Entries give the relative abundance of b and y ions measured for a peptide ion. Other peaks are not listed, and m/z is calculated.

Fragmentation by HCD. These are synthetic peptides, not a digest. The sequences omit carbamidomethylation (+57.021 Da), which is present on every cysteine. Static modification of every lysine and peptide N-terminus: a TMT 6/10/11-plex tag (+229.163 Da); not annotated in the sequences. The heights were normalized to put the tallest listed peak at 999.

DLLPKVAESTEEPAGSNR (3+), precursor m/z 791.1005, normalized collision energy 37
175.119 ... 380 (y1) / 289.162 ... 48 (y2) / 301.156 ... 48 (y6++) / 345.197 ... 999 (b1) /
376.194 ... 48 (y3) / 433.215 ... 95 (y4) / 458.281 ... 951 (b2) / 513.342 ... 380 (b5++) /
562.876 ... 333 (b6++) / 571.365 ... 904 (b3) / 598.394 ... 238 (b7++) / 601.305 ... 904 (y6) /
662.916 ... 285 (b8++) / 706.432 ... 95 (b9++) / 730.348 ... 190 (y7) / 756.956 ... 48 (b10++) /
821.477 ... 143 (b11++) / 859.390 ... 48 (y8) / 885.998 ... 190 (b12++) / 900.968 ... 238 (y15++) /
960.438 ... 48 (y9) / 1047.470 ... 143 (y10) / 1099.091 ... 48 (b17++) / 1176.513 ... 48 (y11) /
1247.550 ... 95 (y12)

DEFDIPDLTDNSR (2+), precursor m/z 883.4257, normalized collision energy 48
175.119 ... 340 (y1) / 262.151 ... 120 (y2) / 345.197 ... 539 (b1) / 376.194 ... 549 (y3) /
474.240 ... 340 (b2) / 491.221 ... 50 (y4) / 592.269 ... 20 (y5) / 621.308 ... 140 (b3) /
705.353 ... 210 (y6) / 736.335 ... 999 (b4) / 820.380 ... 10 (y7) / 849.419 ... 70 (b5) /
917.432 ... 50 (y8) / 1030.516 ... 40 (y9) / 1061.499 ... 50 (b7)

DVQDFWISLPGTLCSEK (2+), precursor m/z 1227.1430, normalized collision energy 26
345.197 ... 100 (b1) / 376.276 ... 120 (y1) / 444.266 ... 80 (b2) / 505.318 ... 20 (y2) /
572.324 ... 80 (b3) / 592.350 ... 70 (y3) / 687.351 ... 440 (b4) / 752.381 ... 70 (y4) /
834.419 ... 230 (b5) / 865.465 ... 60 (y5) / 1020.499 ... 210 (b6) / 1023.534 ... 40 (y7) /
1120.587 ... 999 (y8) / 1133.583 ... 390 (b7) / 1220.615 ... 140 (b8) / 1233.671 ... 120 (y9) /
1320.703 ... 290 (y10) / 1333.699 ... 330 (b9) / 1433.787 ... 90 (y11) / 1619.866 ... 20 (y12) /
1766.935 ... 40 (y13)

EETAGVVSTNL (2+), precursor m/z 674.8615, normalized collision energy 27
132.102 ... 30 (y1) / 246.145 ... 320 (y2) / 347.193 ... 90 (y3) / 434.225 ... 120 (y4) /
533.293 ... 70 (y5) / 589.303 ... 40 (b3) / 660.340 ... 130 (b4) / 717.362 ... 280 (b5) /
816.430 ... 999 (b6) / 915.498 ... 759 (b7) / 1002.531 ... 170 (b8) / 1103.578 ... 100 (b9)

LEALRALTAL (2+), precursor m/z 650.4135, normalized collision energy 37
132.102 ... 343 (y1) / 203.139 ... 597 (y2) / 304.187 ... 194 (y3) / 343.254 ... 969 (b1) /
406.763 ... 984 (b5++) / 442.282 ... 298 (b6++) / 472.297 ... 924 (b2) / 498.824 ... 447 (b7++) /
543.334 ... 999 (b3) / 549.348 ... 850 (b8++) / 584.866 ... 984 (b9++) / 644.409 ... 209 (y6) /
656.418 ... 716 (b4) / 757.493 ... 164 (y7) / 812.519 ... 60 (b5) / 828.530 ... 731 (y8) /
957.573 ... 850 (y9) / 996.640 ... 60 (b7) / 1097.688 ... 75 (b8)

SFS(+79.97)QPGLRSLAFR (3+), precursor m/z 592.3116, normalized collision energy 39
175.119 ... 999 (y1) / 317.202 ... 170 (b1) / 322.187 ... 70 (y2) / 375.224 ... 30 (y6++) /
393.224 ... 150 (y3) / 431.767 ... 40 (y7++) / 460.277 ... 40 (y8++) / 464.271 ... 140 (b2) /
506.309 ... 130 (y4) / 508.804 ... 549 (y9++) / 572.833 ... 360 (y10++) / 593.341 ... 450 (y5) /
727.374 ... 30 (b11++)

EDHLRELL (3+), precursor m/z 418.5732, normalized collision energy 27
132.102 ... 370 (y1) / 245.186 ... 40 (y2) / 306.153 ... 370 (b3++) / 359.213 ... 120 (b1) /
362.695 ... 40 (b4++) / 390.740 ... 190 (y6++) / 440.746 ... 140 (b5++) / 448.253 ... 100 (y7++) /
474.240 ... 559 (b2) / 505.267 ... 839 (b6++) / 530.330 ... 360 (y4) / 561.809 ... 999 (b7++) /
611.299 ... 170 (b3) / 643.414 ... 460 (y5) / 724.383 ... 10 (b4)

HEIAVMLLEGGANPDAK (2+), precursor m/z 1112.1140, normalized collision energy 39
367.229 ... 450 (b1) / 376.276 ... 270 (y1) / 447.313 ... 999 (y2) / 496.272 ... 929 (b2) /
609.356 ... 529 (b3) / 659.393 ... 659 (y4) / 680.393 ... 799 (b4) / 773.435 ... 120 (y5) /
779.461 ... 599 (b5) / 844.473 ... 60 (y6) / 910.502 ... 470 (b6) / 958.516 ... 210 (y8) /
1023.586 ... 220 (b7) / 1087.558 ... 160 (y9) / 1136.670 ... 60 (b8) / 1200.642 ... 110 (y10) /
1265.713 ... 50 (b9) / 1313.726 ... 60 (y11) / 1379.755 ... 60 (b11) / 1444.767 ... 80 (y12)

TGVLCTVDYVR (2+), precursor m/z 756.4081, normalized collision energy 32
175.119 ... 470 (y1) / 274.187 ... 40 (y2) / 331.218 ... 190 (b1) / 388.239 ... 140 (b2) /
437.251 ... 999 (y3) / 487.308 ... 320 (b3) / 552.278 ... 40 (y4) / 600.392 ... 230 (b4) /
651.346 ... 20 (y5) / 752.394 ... 60 (y6) / 760.422 ... 150 (b5) / 861.470 ... 130 (b6) /
912.424 ... 120 (y7) / 960.539 ... 90 (b7) / 1025.508 ... 180 (y8) / 1075.566 ... 709 (b8) /
1124.577 ... 50 (y9) / 1181.598 ... 190 (y10) / 1238.629 ... 130 (b9) / 1337.697 ... 110 (b10)

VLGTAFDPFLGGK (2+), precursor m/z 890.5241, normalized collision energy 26
329.239 ... 220 (b1) / 376.276 ... 30 (y1) / 433.297 ... 40 (y2) / 442.323 ... 160 (b2) /
490.319 ... 130 (y3) / 499.344 ... 60 (b3) / 600.392 ... 80 (b4) / 603.403 ... 40 (y4) /
671.429 ... 110 (b5) / 726.408 ... 30 (y12++) / 750.471 ... 10 (y5) / 818.497 ... 80 (b6) /
847.524 ... 999 (y6) / 933.524 ... 819 (b7) / 962.551 ... 80 (y7) / 1109.619 ... 70 (y8) /
1177.646 ... 20 (b9) / 1180.656 ... 40 (y9) / 1281.704 ... 30 (y10) / 1290.729 ... 40 (b10) /
1338.725 ... 70 (y11) / 1451.810 ... 90 (y12)

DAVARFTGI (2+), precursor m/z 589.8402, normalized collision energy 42
132.102 ... 196 (y1) / 189.123 ... 321 (y2) / 290.171 ... 107 (y3) / 345.197 ... 642 (b1) /
371.724 ... 518 (b5++) / 416.234 ... 624 (b2) / 437.239 ... 54 (y4) / 445.258 ... 36 (b6++) /
495.782 ... 36 (b7++) / 515.303 ... 999 (b3) / 524.293 ... 89 (b8++) / 586.340 ... 410 (b4) /
593.341 ... 36 (y5) / 664.378 ... 89 (y6) / 763.446 ... 71 (y7) / 834.483 ... 464 (y8)

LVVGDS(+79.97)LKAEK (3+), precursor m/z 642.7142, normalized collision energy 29
343.254 ... 380 (b1) / 376.276 ... 500 (y1) / 442.323 ... 290 (b2) / 467.310 ... 310 (y4++) /
505.318 ... 90 (y2) / 523.852 ... 999 (y5++) / 541.391 ... 120 (b3) / 576.355 ... 280 (y3) /
607.352 ... 609 (y6++) / 675.894 ... 170 (b8++) / 711.412 ... 90 (b9++) / 713.440 ... 350 (b5) /
742.910 ... 130 (y9++) / 792.444 ... 160 (y10++)